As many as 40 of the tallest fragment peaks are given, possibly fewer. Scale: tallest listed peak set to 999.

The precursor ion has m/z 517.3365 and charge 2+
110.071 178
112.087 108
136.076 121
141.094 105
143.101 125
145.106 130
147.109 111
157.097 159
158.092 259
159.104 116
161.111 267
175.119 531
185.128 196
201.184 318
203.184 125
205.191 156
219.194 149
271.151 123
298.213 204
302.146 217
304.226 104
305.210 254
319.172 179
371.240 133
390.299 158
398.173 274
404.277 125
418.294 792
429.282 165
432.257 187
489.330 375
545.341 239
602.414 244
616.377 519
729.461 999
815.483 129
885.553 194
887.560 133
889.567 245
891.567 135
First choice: (+304.21)-LALISGR
Confidence: 0.75
Alternatives: (+304.21)-LAIISGR (prob. 0.20)
Mass alone cannot separate the I and L versions.
Fragment assignments, assuming the first: [(418.29, "b1"), (175.12, "y1"), (616.38, "y6"), (489.33, "b2"), (158.09, "y1-NH3"), (305.21, "tag ion"), (602.41, "b3"), (545.34, "y5"), (302.15, "y3-NH3"), (298.21, "int(ALI)"), (432.26, "y4"), (319.17, "y3"), (390.30, "a1"), (112.09, "imm. R-NH3")]

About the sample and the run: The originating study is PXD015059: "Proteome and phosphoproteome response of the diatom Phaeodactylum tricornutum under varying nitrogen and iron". Species: Phaeodactylum tricornutum. Conditions of this sample: material: cells. Digestion of the proteins employed trypsin. Run on LTQ Orbitrap Velos.